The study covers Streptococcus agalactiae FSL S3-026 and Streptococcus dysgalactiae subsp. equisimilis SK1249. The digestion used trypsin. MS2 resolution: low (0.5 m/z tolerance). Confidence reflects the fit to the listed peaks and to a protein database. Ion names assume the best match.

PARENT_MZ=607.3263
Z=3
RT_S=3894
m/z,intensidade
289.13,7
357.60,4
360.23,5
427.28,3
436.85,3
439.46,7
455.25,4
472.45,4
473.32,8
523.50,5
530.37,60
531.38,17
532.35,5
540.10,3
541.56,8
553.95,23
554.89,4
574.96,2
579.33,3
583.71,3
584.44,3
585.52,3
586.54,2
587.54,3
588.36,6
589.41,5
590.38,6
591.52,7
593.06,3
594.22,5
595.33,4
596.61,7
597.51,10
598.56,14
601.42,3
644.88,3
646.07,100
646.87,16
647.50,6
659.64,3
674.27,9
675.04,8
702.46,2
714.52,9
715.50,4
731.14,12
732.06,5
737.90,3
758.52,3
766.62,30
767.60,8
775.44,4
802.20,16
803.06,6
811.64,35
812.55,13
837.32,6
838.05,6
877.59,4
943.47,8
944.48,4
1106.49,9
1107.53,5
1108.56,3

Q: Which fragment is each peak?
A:
- 289.13: y3
- 360.23: y4
- 473.32: y5
- 530.37: y6
- 714.52: y8
- 877.59: y9
- 439.46: y9++
- 523.50: y11++
- 644.88: y13++
- 702.46: y14++
- 737.90: y15++
- 811.64: y16++
- 775.44: b7
- 943.47: b9
- 1106.49: b10
- 553.95: b10++
- 646.07: b12++
- 674.27: b13++
- 731.14: b14++
- 766.62: b15++
- 802.20: b16++
- 531.38: y6 isotope
- 715.50: y8 isotope
- 944.48: b9 isotope
- 1107.53: b10 isotope

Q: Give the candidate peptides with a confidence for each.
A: VVFADNEPAYLAGIAAAK
Probability correct: 0.99

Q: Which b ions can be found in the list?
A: b7, b9, b10, b12, b13, b14, b15 and b16.

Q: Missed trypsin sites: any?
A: It has none.

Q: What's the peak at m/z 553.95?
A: At m/z 553.95: b10++, corresponding to the first 10 residues (VVFADNEPAY), charge 2+.

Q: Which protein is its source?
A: Membrane protein (tmpC_2, A0A0H1U3E5, Streptococcus agalactiae), residues 140 to 157.